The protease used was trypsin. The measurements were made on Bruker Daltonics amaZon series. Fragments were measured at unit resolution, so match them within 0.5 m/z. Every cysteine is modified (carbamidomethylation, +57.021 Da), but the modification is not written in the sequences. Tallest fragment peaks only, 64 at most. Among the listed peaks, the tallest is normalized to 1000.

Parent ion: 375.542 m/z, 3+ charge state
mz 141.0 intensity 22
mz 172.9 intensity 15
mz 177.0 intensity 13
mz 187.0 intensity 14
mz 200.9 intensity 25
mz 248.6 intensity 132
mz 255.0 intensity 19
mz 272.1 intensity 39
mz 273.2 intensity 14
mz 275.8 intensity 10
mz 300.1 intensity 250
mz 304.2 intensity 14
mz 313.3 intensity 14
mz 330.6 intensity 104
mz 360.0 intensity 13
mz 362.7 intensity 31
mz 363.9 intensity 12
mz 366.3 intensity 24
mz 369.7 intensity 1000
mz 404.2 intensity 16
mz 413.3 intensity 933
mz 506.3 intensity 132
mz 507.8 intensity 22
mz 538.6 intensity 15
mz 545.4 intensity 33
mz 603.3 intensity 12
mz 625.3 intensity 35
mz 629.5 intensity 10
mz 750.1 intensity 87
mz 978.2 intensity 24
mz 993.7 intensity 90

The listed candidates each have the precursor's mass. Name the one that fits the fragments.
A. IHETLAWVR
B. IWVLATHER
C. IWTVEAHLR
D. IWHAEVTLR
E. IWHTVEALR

(C)
Matched ions (b and y): 1 for A, 6 for B, 8 for C, 5 for D and 4 for E.

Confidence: 0.99
What each peak is: y4^2 = 248.6, a2 = 272.1, b2 = 300.1, y6^2 = 362.7, prec-18^3 = 369.7, y7^2 = 413.3, y8^2 = 506.3, y5 = 625.3, y8-18 = 993.7